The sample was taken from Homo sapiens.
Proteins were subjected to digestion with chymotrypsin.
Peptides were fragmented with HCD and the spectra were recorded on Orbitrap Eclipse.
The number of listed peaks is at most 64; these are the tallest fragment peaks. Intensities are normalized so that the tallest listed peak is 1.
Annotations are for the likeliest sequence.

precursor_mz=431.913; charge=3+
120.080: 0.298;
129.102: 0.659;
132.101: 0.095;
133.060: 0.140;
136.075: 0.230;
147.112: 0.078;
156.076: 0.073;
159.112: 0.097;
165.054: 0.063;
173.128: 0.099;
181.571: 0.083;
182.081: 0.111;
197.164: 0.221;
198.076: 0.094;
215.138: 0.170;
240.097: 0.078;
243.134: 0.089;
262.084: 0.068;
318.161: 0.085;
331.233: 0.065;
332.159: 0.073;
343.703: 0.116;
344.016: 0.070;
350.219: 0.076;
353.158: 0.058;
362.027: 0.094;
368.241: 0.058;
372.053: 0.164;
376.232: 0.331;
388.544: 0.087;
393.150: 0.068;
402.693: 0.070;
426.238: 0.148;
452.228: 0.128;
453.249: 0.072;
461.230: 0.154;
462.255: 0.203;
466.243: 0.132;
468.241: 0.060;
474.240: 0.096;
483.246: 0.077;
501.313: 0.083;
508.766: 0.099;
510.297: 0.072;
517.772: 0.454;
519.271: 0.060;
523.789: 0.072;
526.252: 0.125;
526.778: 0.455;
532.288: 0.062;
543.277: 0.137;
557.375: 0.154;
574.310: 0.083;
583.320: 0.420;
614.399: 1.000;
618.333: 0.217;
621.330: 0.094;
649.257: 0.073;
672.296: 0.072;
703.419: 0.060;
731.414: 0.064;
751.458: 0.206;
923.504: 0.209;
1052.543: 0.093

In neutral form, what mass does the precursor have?
It comes to 1292.717 Da, via (m/z − 1.00728) × 3.

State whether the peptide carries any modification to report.
No reportable modification.

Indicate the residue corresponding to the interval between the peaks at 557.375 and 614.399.
Difference 57.024, in line with glycine (G) (residue mass 57.021).

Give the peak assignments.
132.101 [y1]; 215.138 [int(IE-CO)]; 243.134 [int(IE)]; 332.159 [b6-NH3++]; 376.232 [y7++]; 426.238 [parent-NH3+++]; 453.249 [y9-H2O++]; 462.255 [y9++]; 474.240 [b9-NH3++]; 517.772 [y10-H2O++]; 526.252 [b5-NH3]; 526.778 [y10++]; 532.288 [b10++]; 543.277 [b5]; 557.375 [y5]; 574.310 [y11-H2O++]; 583.320 [y11++]; 614.399 [y6]; 751.458 [y7]; 923.504 [y9]; 1052.543 [y10]

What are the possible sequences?
KIEGDHGARVVL (firm)

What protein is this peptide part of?
Complement C3 (C3, P01024), residues 584 to 595.

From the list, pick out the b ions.
b5 and b10.

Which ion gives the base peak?
The annotation at m/z 614.399 is y6, which stands for the last 6 residues (GARVVL), charge 1+.